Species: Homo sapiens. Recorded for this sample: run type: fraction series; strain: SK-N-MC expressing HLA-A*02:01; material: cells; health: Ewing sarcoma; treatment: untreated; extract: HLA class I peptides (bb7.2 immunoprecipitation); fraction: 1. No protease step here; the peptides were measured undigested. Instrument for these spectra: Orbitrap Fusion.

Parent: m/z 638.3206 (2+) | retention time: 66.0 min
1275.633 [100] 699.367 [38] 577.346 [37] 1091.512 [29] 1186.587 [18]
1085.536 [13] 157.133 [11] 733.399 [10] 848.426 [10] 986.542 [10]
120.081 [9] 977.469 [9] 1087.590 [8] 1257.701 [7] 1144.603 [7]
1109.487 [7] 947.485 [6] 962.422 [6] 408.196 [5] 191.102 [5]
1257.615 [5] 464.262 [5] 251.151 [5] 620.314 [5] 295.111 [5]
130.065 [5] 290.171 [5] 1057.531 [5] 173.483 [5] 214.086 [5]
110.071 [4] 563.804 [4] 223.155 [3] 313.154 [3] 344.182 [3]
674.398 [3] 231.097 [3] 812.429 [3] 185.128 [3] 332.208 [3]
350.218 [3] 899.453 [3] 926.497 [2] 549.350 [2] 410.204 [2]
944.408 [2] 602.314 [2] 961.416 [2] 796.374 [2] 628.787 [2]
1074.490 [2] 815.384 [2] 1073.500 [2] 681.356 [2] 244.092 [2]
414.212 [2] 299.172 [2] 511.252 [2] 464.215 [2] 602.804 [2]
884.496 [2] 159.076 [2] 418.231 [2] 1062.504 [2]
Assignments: 191.102 [y2 +TA], 464.215 [y4 +SW], 620.314 [y5 +R], 733.399 [y6 +L], 848.426 [y7 +D], 977.469 [y8 +E], 1091.512 [y9 +N], 602.804 [y10(2+) +L], 185.128 [b2 +AL], 299.172 [b3 +N], 812.429 [b7], 899.453 [b8 +S], 1085.536 [b9 +W], 1186.587 [b10 +T], 1073.500 [y9-H2O], 1074.490 [y9-NH3], 410.204 [b4-H2O], 157.133 [a2], 1275.633 [parent]
Best match: ALNEDLRSWTA [0.99]
PTMs: none
Observed mass: 1274.627 Da
Likely also present: HLVNLPPSQTGL [z=2] - 251.151 [b2], 290.171 [y3], 350.218 [b3], 418.231 [y4], 464.262 [b4], 577.346 [b5], 602.314 [y6], 674.398 [b6], 699.367 [y7], 926.497 [y9], 986.542 [b9], 1087.590 [b10]